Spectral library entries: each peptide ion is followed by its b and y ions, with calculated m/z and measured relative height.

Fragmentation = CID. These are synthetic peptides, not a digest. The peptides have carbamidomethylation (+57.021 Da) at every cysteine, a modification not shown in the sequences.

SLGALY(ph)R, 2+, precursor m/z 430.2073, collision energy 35
201.123(27) (b2)
258.145(6) (b3)
329.182(12) (b4)
330.149(6) (y5^2)
386.691(3) (y6^2)
418.149(12) (y2)
442.266(4) (b5)
531.233(22) (y3)
602.270(6) (y4)
659.291(100) (y5)
685.296(1) (b6)

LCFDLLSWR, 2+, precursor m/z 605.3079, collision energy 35
175.119(1) (y1)
274.122(27) (b2)
361.198(11) (y2)
421.190(6) (b3)
448.230(43) (y3)
536.217(10) (b4)
548.766(17) (y8^2)
561.314(29) (y4)
649.301(12) (b5)
674.398(11) (y5)
762.385(21) (b6)
789.425(23) (y6)
849.417(4) (b7)
936.494(100) (y7)
1035.497(3) (b8)
1096.524(3) (y8)

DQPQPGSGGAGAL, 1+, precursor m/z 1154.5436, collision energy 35
686.347(68) (y9)
710.310(3) (b7)
767.332(2) (b8)
824.353(2) (b9)
895.390(9) (b10)
911.458(100) (y11)
952.412(4) (b11)
1023.449(25) (b12)
1039.517(2) (y12)

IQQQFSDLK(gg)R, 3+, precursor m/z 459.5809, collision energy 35
175.119(7) (y1)
209.132(1) (y2^2)
242.150(29) (b2)
265.674(13) (y3^2)
323.188(19) (y4^2)
366.704(41) (y5^2)
370.208(8) (b3)
417.257(52) (y2)
440.238(100) (y6^2)
498.267(34) (b4)
504.267(6) (y7^2)
530.341(29) (y3)
568.296(35) (y8^2)
601.812(3) (b9^2)
632.326(33) (y9^2)
645.368(60) (y4)
732.400(31) (y5)
847.394(14) (b7)
879.468(2) (y6)

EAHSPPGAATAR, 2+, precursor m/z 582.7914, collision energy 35
338.146(12) (b3)
338.656(2) (b7^2)
347.204(1) (y3)
370.706(4) (y8^2)
414.222(2) (y9^2)
418.241(2) (y4)
425.178(44) (b4)
482.752(47) (y10^2)
489.278(1) (y5)
518.270(8) (y11^2)
522.231(2) (b5)
546.299(2) (y6)
643.352(11) (y7)
676.305(1) (b7)
740.405(100) (y8)
747.342(3) (b8)
827.437(32) (y9)

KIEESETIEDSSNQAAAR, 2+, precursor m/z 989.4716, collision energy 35
317.193(3) (y3)
371.229(4) (b3)
388.230(7) (y4)
500.271(6) (b4)
516.289(4) (y5)
524.736(2) (y10^2)
587.304(4) (b5)
630.332(9) (y6)
631.293(3) (b11^2)
674.809(2) (b12^2)
696.323(1) (y13^2)
716.346(13) (b6)
717.364(19) (y7)
804.396(90) (y8)
817.394(13) (b7)
831.379(1) (b15^2)
902.416(8) (b17^2)
919.423(52) (y9)
925.424(8) (y17^2)
930.478(36) (b8)
1048.465(100) (y10)
1059.520(20) (b9)
1161.549(37) (y11)
1174.547(47) (b10)
1261.579(4) (b11)
1262.597(51) (y12)
1348.611(2) (b12)
1391.640(15) (y13)
1462.654(4) (b13)
1478.672(31) (y14)
1590.713(7) (b14)
1607.714(14) (y15)
1661.750(6) (b15)
1732.787(6) (b16)
1736.757(13) (y16)
1803.824(5) (b17)
1849.841(3) (y17)

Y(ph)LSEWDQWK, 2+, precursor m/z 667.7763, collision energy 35
288.642(1) (y4^2)
333.192(9) (y2)
357.121(35) (b2)
444.153(16) (b3)
461.251(6) (y3)
489.719(3) (y7^2)
546.261(2) (y8^2)
573.196(10) (b4)
576.278(30) (y4)
759.275(12) (b5)
762.357(51) (y5)
874.302(7) (b6)
891.400(26) (y6)
978.432(100) (y7)
1002.360(10) (b7)
1091.516(1) (y8)
1188.440(12) (b8)

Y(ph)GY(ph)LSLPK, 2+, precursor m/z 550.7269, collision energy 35
244.166(100) (y2)
279.186(1) (y5^2)
301.058(13) (b2)
357.250(62) (y3)
400.701(8) (y6^2)
429.212(12) (y7^2)
444.282(50) (y4)
544.088(50) (b3)
557.366(40) (y5)
657.172(25) (b4)
744.204(57) (b5)
800.395(37) (y6)
857.288(75) (b6)
954.341(23) (b7)

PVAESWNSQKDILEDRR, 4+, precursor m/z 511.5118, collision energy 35
166.114(4) (y2^2)
197.128(3) (b2)
223.627(3) (y3^2)
268.166(1) (b3)
331.220(2) (y2)
397.208(1) (b4)
401.233(10) (y6^2)
458.746(4) (y7^2)
484.240(1) (b5)
520.602(1) (y12^3)
522.793(2) (y8^2)
549.613(16) (y13^3)
586.823(6) (y9^2)
592.627(3) (y14^3)
616.306(100) (y15^3)
621.791(4) (b11^2)
630.339(4) (y10^2)
649.329(19) (y16^3)
678.333(2) (b12^2)
687.360(6) (y11^2)
688.374(1) (y5)
780.400(2) (y12^2)
823.916(9) (y13^2)
856.910(3) (b15^2)
888.437(1) (y14^2)